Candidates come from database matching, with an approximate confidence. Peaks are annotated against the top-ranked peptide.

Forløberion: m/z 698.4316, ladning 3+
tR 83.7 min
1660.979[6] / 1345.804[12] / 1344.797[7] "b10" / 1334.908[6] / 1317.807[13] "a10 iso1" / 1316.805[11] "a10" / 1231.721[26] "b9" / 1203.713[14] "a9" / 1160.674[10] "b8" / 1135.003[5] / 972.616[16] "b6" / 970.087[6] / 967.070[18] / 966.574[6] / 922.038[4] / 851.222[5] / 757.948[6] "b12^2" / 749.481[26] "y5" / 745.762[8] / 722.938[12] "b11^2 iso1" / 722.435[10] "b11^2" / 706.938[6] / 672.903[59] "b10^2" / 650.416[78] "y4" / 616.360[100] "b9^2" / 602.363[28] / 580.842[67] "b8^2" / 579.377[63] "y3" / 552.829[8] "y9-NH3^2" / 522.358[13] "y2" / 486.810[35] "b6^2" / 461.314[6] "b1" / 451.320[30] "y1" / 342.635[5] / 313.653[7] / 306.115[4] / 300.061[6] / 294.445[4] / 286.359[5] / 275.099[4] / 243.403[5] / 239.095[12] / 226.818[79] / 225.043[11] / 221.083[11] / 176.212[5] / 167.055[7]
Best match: [TMTpro]-RVLALDMGALVAGAK[TMTpro]
ID confidence: firm
Alternatives: n/a
Modified residues: a TMTpro tag on the N-terminus and a TMTpro tag on K15; Molecular formula: C81[13C]14H167N21[15N]4O24S; Theoretical neutral mass: 2092.2688 Da; Precursor error: +2.0 ppm; Explained intensity: 69%; Bond coverage: 9 of 14; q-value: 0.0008

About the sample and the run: Proteolysis was carried out with trypsin. Analysis was carried out on Orbitrap Fusion Lumos.